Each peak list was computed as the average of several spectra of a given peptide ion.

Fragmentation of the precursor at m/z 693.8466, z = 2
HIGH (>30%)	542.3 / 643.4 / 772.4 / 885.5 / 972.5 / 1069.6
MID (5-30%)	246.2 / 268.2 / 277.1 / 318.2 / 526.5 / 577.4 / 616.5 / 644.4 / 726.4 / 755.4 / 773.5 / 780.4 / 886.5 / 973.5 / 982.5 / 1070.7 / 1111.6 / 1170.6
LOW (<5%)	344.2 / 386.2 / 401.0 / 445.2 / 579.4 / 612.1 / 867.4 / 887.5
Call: TDTPSLETPQAAR
Confidence: very high, 99%
PTMs: none; Intensity explained: 83%; Bonds covered: 9 of 12
Annotation: 1069.6 (y10), 772.4 (y7), 972.5 (y9), 542.3 (y5), 643.4 (y6), 885.5 (y8), 973.5 (y9 13C), 1070.7 (y10 13C), 644.4 (y6 13C), 318.2 (b3), 886.5 (y8 13C), 773.5 (y7 13C), 526.5 (y10-H2O++), 246.2 (y2), 755.4 (y7-NH3), 726.4 (b7-H2O), 1170.6 (y11), 445.2 (y4), 867.4 (y8-H2O)

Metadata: Organism(s): Escherichia coli. Spectra were acquired by HCD fragmentation. Fragment m/z values are accurate only to about 0.5.